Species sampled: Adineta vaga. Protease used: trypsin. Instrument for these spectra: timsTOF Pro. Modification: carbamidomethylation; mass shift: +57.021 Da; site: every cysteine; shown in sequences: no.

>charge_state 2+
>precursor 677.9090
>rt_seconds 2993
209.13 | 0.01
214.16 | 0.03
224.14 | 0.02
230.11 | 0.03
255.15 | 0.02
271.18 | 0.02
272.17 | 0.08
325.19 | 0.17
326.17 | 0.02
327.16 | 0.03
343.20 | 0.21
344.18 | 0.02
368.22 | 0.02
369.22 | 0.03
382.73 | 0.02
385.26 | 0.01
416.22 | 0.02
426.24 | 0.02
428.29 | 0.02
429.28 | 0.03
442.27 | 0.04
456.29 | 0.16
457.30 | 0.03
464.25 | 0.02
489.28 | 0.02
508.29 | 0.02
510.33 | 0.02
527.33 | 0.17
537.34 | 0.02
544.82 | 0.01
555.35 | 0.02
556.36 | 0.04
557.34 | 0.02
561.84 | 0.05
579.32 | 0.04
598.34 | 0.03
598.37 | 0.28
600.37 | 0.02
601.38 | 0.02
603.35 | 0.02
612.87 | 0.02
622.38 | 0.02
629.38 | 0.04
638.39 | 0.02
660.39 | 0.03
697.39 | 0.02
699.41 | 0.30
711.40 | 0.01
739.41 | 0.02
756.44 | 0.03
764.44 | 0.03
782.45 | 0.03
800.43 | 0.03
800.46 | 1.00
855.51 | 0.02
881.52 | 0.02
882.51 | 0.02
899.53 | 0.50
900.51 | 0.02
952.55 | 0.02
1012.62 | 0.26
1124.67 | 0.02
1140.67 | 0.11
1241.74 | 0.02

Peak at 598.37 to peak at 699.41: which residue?
A gap of 101.04 fits threonine (T), residue mass 101.05.

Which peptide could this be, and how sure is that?
ITQLVTTAAAIPR
Reliability: confident, 99%

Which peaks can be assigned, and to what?
255.15  y2-17
272.17  y2
325.19  b3-18
326.17  b3-17
343.20  b3
385.26  y3
428.29  a4
442.27  TQLV internal
456.29  b4
527.33  y5
537.34  b5-18
555.35  b5
561.84  y11-18^2
598.37  y6
638.39  b6-18
699.41  y7
782.45  y8-18
800.46  y8
882.51  y9-17
899.53  b9
952.55  b10-18
1012.62  y10
1140.67  y11

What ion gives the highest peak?
m/z 800.46, ion y8, the last 8 residues (TTAAAIPR), charge 1+.

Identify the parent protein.
Fibronectin type III-like domain-containing protein (EDS130_LOCUS15758, A0A814I5J5, Adineta ricciae), residues 59 to 71; the same sequence is also encoded elsewhere (other genes: 6).